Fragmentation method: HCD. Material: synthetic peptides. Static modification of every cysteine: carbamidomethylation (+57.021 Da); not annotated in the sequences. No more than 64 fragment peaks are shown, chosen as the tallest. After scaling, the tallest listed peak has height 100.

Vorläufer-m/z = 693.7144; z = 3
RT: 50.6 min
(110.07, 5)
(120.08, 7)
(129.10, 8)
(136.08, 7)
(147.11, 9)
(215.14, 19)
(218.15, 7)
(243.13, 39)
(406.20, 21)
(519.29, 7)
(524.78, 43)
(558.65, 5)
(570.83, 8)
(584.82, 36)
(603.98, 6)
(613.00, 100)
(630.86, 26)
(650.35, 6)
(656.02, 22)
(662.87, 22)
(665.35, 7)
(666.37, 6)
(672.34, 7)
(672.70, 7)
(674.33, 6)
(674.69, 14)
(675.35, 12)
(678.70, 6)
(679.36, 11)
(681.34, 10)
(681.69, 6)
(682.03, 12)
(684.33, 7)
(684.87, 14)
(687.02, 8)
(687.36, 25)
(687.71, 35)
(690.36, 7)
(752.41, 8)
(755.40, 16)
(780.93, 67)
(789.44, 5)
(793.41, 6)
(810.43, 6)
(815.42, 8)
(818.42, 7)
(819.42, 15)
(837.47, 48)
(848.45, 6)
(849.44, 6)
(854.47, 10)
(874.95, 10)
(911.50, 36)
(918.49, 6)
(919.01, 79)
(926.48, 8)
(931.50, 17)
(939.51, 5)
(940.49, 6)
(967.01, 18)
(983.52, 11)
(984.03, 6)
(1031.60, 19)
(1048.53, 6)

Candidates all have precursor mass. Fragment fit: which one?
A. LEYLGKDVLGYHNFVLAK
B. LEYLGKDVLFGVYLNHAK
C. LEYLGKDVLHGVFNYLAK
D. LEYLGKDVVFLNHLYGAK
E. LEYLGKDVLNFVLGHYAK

Chosen: C (LEYLGKDVLHGVFNYLAK).

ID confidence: confident
What each peak is:
147.11 y1
218.15 y2
755.40 y6
854.47 y7
911.50 y8
524.78 y9++
630.86 y11++
752.41 y13++
780.93 y14++
837.47 y15++
558.65 y15+++
919.01 y16++
613.00 y16+++
983.52 y17++
656.02 y17+++
243.13 b2
406.20 b3
519.29 b4
819.42 b7
918.49 b8
584.82 b10++
662.87 b12++
793.41 b14++
874.95 b15++
931.50 b16++
967.01 b17++
129.10 y1-H2O
679.36 y12-H2O++
687.36 b6-NH3
215.14 a2
687.71 precursor-H2O+++
110.07 imm(H)
120.08 imm(F)
136.08 imm(Y)